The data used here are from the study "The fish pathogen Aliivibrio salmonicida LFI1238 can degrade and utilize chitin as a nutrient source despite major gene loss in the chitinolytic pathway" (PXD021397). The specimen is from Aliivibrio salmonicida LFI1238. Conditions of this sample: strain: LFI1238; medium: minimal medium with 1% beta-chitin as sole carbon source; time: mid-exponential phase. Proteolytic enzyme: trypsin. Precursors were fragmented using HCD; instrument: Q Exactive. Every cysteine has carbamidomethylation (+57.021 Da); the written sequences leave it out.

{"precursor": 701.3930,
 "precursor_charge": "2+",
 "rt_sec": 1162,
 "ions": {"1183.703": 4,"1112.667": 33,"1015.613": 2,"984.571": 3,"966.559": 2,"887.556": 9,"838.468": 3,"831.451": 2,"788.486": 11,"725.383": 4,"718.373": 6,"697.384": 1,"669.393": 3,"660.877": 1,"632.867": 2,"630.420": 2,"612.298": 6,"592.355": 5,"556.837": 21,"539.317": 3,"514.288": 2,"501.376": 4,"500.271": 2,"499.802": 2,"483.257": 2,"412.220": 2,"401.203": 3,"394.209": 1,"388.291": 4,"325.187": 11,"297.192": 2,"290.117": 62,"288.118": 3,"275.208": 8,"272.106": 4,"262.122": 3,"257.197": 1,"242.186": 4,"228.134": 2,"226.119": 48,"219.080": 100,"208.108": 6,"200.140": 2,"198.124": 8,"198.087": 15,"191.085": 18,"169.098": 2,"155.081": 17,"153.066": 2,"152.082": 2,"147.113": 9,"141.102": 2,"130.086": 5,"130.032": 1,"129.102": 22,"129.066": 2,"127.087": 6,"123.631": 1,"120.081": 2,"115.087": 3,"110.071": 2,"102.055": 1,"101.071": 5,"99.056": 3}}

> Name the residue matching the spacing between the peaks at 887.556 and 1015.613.
The gap amounts to 128.057; the matching residue is glutamine (Q) at residue mass 128.059.

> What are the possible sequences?
M[+15.9949]AAPQVSAEILKK, probability 99%

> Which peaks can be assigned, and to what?
Imm-Q 101.07 | Imm-E 102.06 | y1-H2O 129.10 | y1-NH3 130.09 | int. AP-CO 141.10 | y1 147.11 | b2-CH4SO 155.08 | int. AP 169.10 | a2 191.09 | int. QV-CO 200.14 | b2 219.08 | b3-CH4SO 226.12 | int. QV 228.13 | int. LK 242.19 | y2-H2O 257.20 | a3 262.12 | b3-H2O 272.11 | y2 275.21 | int. SAE 288.12 | b3 290.12 | int. PQV 325.19 | y3 388.29 | int. SAEI 401.20 | int. PQVS 412.22 | int. PQVSA 483.26 | y9-NH3++ 499.80 | y4 501.38 | y10++ 556.84 | y11++ 592.36 | int. PQVSAE 612.30 | y5 630.42 | precursor-CH4SO++ 669.39 | y7 788.49 | y8 887.56 | y9 1015.61 | y10 1112.67 | y11 1183.70